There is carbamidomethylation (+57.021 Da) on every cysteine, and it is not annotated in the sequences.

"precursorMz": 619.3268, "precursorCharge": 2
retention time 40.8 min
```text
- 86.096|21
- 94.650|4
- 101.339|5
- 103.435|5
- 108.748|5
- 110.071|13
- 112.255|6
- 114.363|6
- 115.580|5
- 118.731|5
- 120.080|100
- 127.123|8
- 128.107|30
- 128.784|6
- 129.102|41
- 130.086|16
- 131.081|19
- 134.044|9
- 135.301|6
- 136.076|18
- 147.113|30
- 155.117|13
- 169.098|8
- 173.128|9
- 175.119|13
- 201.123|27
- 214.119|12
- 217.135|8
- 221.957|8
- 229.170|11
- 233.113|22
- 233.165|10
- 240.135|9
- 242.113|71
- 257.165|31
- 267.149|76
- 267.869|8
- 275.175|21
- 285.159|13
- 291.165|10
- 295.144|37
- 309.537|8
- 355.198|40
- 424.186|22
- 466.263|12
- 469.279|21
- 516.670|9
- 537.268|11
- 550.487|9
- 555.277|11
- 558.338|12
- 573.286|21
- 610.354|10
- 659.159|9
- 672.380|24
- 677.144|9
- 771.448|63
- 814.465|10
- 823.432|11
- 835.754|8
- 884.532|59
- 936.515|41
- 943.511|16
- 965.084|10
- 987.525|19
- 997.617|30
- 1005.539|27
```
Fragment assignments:
| m/z | ion |
|---|---|
| 134.044 | y1+ +D |
| 233.113 | y2+ +V |
| 573.286 | y6+ |
| 814.465 | y8+ +LK |
| 943.511 | y9+ +E |
| 295.144 | b2+ +FF |
| 424.186 | b3+ +E |
| 537.268 | b4+ +L |
| 1005.539 | b9+ |
| 555.277 | y6-H2O+ |
| 987.525 | b9-H2O+ |
| 267.149 | a2+ |
| 240.135 | int PAA |
| 86.096 | immonium L/I |
| 120.080 | immonium F |
Rank 1: FFELKPAATVD [99%]
Bonds covered: 6 of 10
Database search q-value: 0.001
Specificity: one end was not made by the enzyme

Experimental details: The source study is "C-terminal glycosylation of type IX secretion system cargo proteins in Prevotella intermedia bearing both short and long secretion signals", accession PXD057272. Species of origin: Prevotella intermedia ATCC 25611 = DSM 20706. Recorded for this sample: strain: ATCC 25611; medium: brain-heart infusion and tryptic soy broth with hemin, vitamin K and cysteine; time: 24 h growth. Proteins were digested with trypsin. Which instrument? Orbitrap Fusion Lumos.